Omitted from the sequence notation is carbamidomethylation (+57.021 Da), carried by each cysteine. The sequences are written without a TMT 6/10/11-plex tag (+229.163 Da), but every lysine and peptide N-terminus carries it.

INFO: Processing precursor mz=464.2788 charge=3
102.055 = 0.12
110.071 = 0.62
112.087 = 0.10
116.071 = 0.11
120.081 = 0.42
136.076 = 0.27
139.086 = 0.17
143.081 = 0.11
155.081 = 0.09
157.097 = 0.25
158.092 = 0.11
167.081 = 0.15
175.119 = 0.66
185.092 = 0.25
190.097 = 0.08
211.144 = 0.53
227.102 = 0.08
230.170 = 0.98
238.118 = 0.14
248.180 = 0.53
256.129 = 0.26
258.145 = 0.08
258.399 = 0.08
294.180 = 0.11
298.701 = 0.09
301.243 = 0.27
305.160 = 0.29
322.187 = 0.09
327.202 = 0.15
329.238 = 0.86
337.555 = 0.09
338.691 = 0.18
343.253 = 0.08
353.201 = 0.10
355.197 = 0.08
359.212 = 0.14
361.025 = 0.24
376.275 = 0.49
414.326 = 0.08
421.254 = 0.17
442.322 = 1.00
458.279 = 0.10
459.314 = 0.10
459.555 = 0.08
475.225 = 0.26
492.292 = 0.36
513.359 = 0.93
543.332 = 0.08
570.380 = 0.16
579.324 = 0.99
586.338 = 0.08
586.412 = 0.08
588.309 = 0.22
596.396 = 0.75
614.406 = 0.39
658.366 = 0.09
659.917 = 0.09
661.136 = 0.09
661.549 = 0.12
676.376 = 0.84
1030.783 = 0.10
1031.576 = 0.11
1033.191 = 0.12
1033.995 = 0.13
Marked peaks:
imm. R-NH3 112.09
imm. F 120.08
PS-CO internal 157.10
y(1)-NH3 158.09
PS-H2O internal 167.08
y(1) 175.12
PS internal 185.09
whole tag 230.17
PSA-H2O internal 238.12
PSA internal 256.13
SAV internal 258.15
a(1) 301.24
y(2)-NH3 305.16
y(2) 322.19
b(1) 329.24
y(6)++ 338.69
PSAV internal 355.20
a(2) 414.33
y(3) 421.25
b(2) 442.32
prec-H2O+++ 458.28
y(4) 492.29
b(3) 513.36
y(5) 579.32
a(4) 586.41
b(4)-H2O 596.40
b(4) 614.41
y(6)-H2O 658.37
y(6) 676.38
Match: VLATTPSAVFR 99%
Error: -2.7 ppm
Explained intensity: 65%
Bond coverage: 10 of 10
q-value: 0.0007
Source protein: Aladin (Aaas, P58742)
Species: Mus musculus
Order not fixed by the main ion series: none

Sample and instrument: This sample is of Mus musculus origin. Sample conditions: material: primary lung fibroblasts; tmt channels: control, hypoosmotic, hyperosmotic, low temperature, high temperature (duplicates) mixed in one run. Proteins were proteolysed with trypsin. The instrument in this experiment was Q Exactive; ions were fragmented by HCD.